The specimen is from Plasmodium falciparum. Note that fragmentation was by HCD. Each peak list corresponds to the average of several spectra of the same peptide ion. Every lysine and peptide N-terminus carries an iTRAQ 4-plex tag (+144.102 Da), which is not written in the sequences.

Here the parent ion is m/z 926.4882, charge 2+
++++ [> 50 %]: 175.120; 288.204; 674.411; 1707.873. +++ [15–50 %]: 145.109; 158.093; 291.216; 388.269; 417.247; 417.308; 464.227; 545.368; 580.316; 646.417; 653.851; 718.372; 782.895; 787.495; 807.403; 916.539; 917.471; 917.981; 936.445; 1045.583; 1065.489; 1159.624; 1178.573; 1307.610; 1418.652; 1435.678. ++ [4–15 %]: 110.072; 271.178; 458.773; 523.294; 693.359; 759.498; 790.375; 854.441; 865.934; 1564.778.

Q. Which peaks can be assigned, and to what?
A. y1 +R (175.120), y2 +L (288.204), y3 +E (417.247), y5 +FE (693.359), y6 +N (807.403), y7 +E (936.445), y8 +E (1065.489), y9 +L (1178.573), y10 +E (1307.610), b1 +K (417.308), b2 +Q (545.368), b3 +E (674.411), b4 +L (787.495), b5 +E (916.539), b6 +E (1045.583), b6 2+ (523.294), b7 +N (1159.624), b7 2+ (580.316), b8 2+ +F (653.851), b9 2+ +E (718.372), b10 +E (1564.778), b10 2+ (782.895), y1-NH3 (158.093), y2-NH3 (271.178), y6-NH3 (790.375), a3 (646.417), a4 (759.498), parent-NH3 2+ (917.981), tag ion (145.109)

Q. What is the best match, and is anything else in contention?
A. KQELEENFEELR, 0.99

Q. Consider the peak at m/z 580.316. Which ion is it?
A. Ion: b7 2+. m/z: 580.316. Corresponds to the first 7 residues (KQELEEN), charge 2+.